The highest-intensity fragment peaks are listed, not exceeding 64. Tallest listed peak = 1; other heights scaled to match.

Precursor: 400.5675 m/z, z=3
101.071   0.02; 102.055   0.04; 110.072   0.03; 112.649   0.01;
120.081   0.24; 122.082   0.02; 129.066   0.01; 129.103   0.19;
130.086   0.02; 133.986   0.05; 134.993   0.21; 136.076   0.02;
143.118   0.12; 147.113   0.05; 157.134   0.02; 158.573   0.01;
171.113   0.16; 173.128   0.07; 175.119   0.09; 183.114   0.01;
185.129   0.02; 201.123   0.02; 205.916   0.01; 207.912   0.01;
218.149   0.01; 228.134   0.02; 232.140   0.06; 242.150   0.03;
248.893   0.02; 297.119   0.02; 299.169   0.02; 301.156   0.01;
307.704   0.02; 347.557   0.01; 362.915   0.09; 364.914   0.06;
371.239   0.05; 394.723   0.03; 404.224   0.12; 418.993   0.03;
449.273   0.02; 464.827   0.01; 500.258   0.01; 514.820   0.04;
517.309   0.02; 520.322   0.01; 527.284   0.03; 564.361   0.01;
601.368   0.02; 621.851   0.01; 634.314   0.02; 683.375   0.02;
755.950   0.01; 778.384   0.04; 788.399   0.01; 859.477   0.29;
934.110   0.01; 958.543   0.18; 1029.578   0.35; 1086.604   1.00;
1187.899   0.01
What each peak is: y1 at 175.119, y2 at 232.140, y7^2 at 394.723, y8 at 859.477, y9 at 958.543, y10 at 1029.578, y11 at 1086.604, b2 at 171.113, b3 at 242.150, y4-NH3 at 500.258, a2 at 143.118, int(GA-CO) at 101.071, int(GA) at 129.066, int(TV-CO) at 173.128, int(TV-H2O) at 183.114, int(TV) at 201.123, int(GAV) at 228.134, int(GAVA) at 299.169, Imm-E at 102.055
Peptide call: LGAVAATVREGR (confidence 99%)
Mods: none | Calculated mass: 1198.6782 Da | Bond coverage: 7 of 11 | Protein's organism: Escherichia coli | Measured neutral mass: 1198.681 Da | Cleavage: one end was not made by the enzyme | Order not fixed by the main ion series: A6-E10

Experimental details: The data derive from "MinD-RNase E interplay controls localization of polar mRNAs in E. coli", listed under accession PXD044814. Species of origin: Escherichia coli. Sample conditions: strain: chi1488 (minicell-producing); material: minicells (cell poles); extract: anti-GFP pull-down of MS2-GFP-bound RNA, on-bead tryptic digest. The sample was digested using trypsin. Spectra were acquired on Q Exactive Plus. The peak lists were processed by MaxQuant, which moves fragments of known charge to their 1+ m/z.